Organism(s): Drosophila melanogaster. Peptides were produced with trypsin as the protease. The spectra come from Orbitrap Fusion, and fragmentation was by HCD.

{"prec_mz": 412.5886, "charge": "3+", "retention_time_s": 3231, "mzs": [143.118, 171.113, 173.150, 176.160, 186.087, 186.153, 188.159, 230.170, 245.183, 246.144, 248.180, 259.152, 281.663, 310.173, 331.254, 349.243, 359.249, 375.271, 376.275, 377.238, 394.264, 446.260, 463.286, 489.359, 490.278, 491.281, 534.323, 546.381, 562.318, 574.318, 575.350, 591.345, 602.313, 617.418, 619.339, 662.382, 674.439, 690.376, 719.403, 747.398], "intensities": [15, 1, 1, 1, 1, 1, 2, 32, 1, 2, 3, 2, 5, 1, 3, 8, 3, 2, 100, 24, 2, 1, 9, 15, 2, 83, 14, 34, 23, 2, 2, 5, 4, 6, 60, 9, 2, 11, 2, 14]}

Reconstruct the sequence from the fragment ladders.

The neutral mass of the precursor (m/z 412.5886, 3+) is 1234.744 Da.

y ladder, starting at 19.018 for water plus a proton, read from the C-terminus:
y1 376.275: +357.257 = K(+229.16)
y2 489.359: +113.084 = L/I
y3 546.381: +57.022 = G
y4 617.418: +71.037 = A
y5 674.439: +57.021 = G
The last y ion falls 561.31 short of MH+, which corresponds to a gap that this step does not resolve

b series (read from the N-terminus; start 1.007, a proton):
b1 377.238: +376.231 = F with the terminal +229.16
b2 491.281: +114.043 = N
b3 562.318: +71.037 = A
b4 619.339: +57.021 = G
b5 690.376: +71.037 = A
b6 747.398: +57.022 = G
Whole peptide (MH+, less water) minus the last b ion: 470.34 = a gap that could be K(+229.16) + L/I

For the matched peptide, (tmt)-FNAGAGLK(tmt), the calculated mass is 1234.744 Da. The ladders do not distinguish L from I.

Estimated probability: 99%
Ion assignments: {"143.118": "internal-GL-28", "171.113": "internal-GL", "186.087": "internal-NA", "230.170": "whole tag", "245.183": "y2(2+)", "349.243": "a1", "359.249": "y1-17", "376.275": "y1", "377.238": "b1", "463.286": "a2", "489.359": "y2", "491.281": "b2", "534.323": "a3", "546.381": "y3", "562.318": "b3", "591.345": "a4", "602.313": "b4-17", "617.418": "y4", "619.339": "b4", "662.382": "a5", "674.439": "y5", "690.376": "b5", "719.403": "a6", "747.398": "b6"}